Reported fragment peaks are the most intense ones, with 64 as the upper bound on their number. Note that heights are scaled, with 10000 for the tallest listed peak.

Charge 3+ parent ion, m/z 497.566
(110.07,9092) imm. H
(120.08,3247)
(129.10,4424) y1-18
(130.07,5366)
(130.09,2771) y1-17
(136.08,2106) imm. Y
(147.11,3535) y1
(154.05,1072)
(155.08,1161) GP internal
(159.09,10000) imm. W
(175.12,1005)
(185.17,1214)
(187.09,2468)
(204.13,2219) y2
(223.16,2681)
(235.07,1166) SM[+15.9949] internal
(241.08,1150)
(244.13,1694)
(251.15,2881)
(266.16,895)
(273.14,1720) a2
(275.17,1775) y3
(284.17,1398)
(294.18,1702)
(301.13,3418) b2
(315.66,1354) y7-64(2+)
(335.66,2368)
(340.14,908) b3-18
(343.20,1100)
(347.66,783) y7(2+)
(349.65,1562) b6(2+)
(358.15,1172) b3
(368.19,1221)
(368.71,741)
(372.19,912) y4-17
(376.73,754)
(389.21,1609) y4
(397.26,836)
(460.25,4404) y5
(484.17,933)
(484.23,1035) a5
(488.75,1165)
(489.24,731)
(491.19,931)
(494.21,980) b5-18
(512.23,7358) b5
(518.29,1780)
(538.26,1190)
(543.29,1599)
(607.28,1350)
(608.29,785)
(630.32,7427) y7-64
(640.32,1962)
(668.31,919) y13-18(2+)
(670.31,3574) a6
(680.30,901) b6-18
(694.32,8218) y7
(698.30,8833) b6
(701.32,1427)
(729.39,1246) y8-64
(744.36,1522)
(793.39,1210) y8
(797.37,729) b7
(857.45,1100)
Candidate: HYGPGWVSM[+15.9949]ANAGK
Confidence: 99%
Bonds covered: 10 of 13 | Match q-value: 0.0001 | Protein match: Peptidyl-prolyl cis-trans isomerase B (PPIB, P23284) | Location: 132-145 | Residues the ladder does not order: H1-Y2, P4-G5, S8-M9

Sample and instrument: The sample comes from Homo sapiens. Conditions of this sample: time: 7 h; method: label-free. Proteins were cut into peptides with trypsin. Method used for fragmentation: HCD.